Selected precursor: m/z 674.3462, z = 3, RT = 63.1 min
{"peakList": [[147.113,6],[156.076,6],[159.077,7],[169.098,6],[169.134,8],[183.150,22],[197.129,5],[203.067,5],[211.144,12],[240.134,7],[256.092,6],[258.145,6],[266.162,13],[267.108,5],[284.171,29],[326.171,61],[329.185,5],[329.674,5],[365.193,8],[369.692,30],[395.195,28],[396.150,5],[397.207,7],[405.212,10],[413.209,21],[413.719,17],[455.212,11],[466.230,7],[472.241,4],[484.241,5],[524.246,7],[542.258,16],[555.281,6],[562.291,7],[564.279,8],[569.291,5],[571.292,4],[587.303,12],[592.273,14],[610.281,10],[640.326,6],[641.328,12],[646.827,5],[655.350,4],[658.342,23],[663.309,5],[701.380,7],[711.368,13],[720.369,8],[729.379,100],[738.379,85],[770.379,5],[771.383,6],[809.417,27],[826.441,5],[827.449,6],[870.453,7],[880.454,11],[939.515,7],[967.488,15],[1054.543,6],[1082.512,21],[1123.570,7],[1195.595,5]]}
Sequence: KEETVAAPLDSAAPVEEHK (very high)
Elemental formula: C87H141N23O32
Intensity explained: 85%
Backbone bonds with an ion: 14 of 18
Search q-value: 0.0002
Ions assigned: y1 (147.113), y2 (284.171), y4 (542.258), y5 (641.328), y6 (738.379), y6²⁺ (369.692), y7 (809.417), y7²⁺ (405.212), y8 (880.454), y9 (967.488), y10 (1082.512), y11 (1195.595), y12²⁺ (646.827), b2 (258.145), b5 (587.303), b6 (658.342), b6²⁺ (329.674), b7 (729.379), b7²⁺ (365.193), b8²⁺ (413.719), b9 (939.515), b10 (1054.543), b11²⁺ (571.292), y2-H2O (266.162), y4-H2O (524.246), y6-H2O (720.369), b2-H2O (240.134), b5-H2O (569.291), b6-H2O (640.326), b7-H2O (711.368), b11-H2O (1123.570), b11-H2O²⁺ (562.291), a7 (701.380), int(SA) (159.077), int(AP) (169.098), int(PV-CO) (169.134), int(PL-CO) (183.150), int(PV) (197.129), int(DS) (203.067), int(PL) (211.144), int(EH) (267.108), int(PLD) (326.171), int(EEH) (396.150), int(APLD) (397.207), int(PVEE) (455.212), int(PLDSA) (484.241), int(PLDSAA) (555.281), int(PVEEH) (592.273)

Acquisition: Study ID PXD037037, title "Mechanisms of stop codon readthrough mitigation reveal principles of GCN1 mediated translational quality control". The study's record names Caenorhabditis elegans and Homo sapiens. Protease used: trypsin. The instrument was Q Exactive HF, and the fragmentation method was HCD.